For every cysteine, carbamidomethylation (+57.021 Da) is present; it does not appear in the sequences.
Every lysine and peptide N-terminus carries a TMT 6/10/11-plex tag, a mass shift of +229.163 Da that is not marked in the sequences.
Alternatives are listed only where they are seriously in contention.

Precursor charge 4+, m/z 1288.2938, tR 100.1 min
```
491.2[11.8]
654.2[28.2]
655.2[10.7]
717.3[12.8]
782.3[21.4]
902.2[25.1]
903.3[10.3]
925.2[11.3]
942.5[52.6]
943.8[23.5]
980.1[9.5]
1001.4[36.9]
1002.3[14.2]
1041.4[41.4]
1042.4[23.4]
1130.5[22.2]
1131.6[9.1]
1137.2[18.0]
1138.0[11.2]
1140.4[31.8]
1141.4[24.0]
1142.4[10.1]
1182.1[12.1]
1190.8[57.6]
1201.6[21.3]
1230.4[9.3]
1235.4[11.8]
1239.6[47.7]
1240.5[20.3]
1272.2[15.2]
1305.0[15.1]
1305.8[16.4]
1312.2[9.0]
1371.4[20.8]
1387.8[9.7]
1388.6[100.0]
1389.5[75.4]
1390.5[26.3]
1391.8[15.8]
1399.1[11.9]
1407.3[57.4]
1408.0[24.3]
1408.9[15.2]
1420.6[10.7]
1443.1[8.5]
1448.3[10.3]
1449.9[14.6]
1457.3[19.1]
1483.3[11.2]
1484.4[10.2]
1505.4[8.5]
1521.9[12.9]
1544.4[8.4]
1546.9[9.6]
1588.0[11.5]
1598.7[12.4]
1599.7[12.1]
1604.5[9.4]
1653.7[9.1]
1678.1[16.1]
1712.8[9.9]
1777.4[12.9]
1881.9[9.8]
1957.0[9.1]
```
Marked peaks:
mz,ion
491.2,y2 +DK
654.2,y3 +Y
782.3,y4 +Q
942.5,y5 +C
1041.4,y6 +V
1140.4,y7 +V
1239.6,y8 +V
980.1,y14^2+
1137.2,y17^2+ +GQE
1201.6,y18^2+ +E
1407.3,y21^2+ +S[Phospho]DE
1881.9,y29^2+
717.3,b5
902.2,b7 +GQ
1001.4,b8 +V
1130.5,b9 +E
1388.6,b11 +EE
1598.7,b13 +PL
1712.8,b14 +N
1483.3,b25-H3PO4^2+
1604.5,b27-H3PO4^2+
1678.1,b28-H3PO4^2+
1957.0,b33-H3PO4^2+
655.2,y3 13C
903.3,b7 13C
1002.3,b8 13C
1042.4,y6 13C
1131.6,b9 13C
1141.4,y7 13C
1240.5,y8 13C
1389.5,b11 13C
1599.7,b13 13C
Potential peptides: {"DGAEDGQVEEEPLNS[Phospho]EDDVS[Phospho]DEEGQELFDTENVVVCQYDK": 0.70, "DGAEDGQVEEEPLNS[Phospho]EDDVSDEEGQELFDT[Phospho]ENVVVCQYDK": 0.10, "DGAEDGQVEEEPLNSEDDVS[Phospho]DEEGQELFDT[Phospho]ENVVVCQYDK": 0.05}
Protein: Transcription initiation factor IIA subunit 1 (GTF2A1, P52655); Position in protein: 302-341; Protein's organism: Homo sapiens

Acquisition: Sample species: Homo sapiens. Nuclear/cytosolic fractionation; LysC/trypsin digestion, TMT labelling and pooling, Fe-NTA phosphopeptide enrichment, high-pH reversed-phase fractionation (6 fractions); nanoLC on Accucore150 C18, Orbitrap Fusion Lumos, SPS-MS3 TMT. The sample: strain: HEK293T; material: cells; extract: phosphopeptide enrichment (Fe-NTA); fraction: 2. Digest: trypsin. The spectra come from Orbitrap Fusion Lumos, and fragmentation was by CID. Fragments were measured at unit resolution, so match them within 0.5 m/z.